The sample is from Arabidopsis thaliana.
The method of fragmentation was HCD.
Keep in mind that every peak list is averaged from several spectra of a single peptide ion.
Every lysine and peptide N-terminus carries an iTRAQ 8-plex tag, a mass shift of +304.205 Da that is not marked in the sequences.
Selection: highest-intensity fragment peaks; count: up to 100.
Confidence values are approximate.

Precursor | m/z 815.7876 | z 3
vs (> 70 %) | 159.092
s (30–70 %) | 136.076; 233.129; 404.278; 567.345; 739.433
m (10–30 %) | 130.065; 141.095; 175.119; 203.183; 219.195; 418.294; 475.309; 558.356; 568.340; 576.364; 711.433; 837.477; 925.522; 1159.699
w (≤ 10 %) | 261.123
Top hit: LGTYWPYTPSIQLLYGLR
Confidence: fairly confident
Modifications: only the fixed ones | Calculated mass: 2444.3411 Da | Explained intensity: 66% | Cleavages seen: 7 of 17 | Protein match: Serine--glyoxylate aminotransferase (AGT1, Q56YA5) | Protein positions: 243-260 | Order not fixed by the main ion series: P6-T8, P9-L17
Marked peaks:
m/z 175.119: y1
m/z 1159.699: y10
m/z 418.294: b1
m/z 475.309: b2
m/z 576.364: b3
m/z 739.433: b4
m/z 925.522: b5
m/z 558.356: b3-H2O
m/z 711.433: a4
m/z 233.129: internal-PY-CO
m/z 261.123: internal-PY
m/z 136.076: imm(Y)
m/z 159.092: imm(W)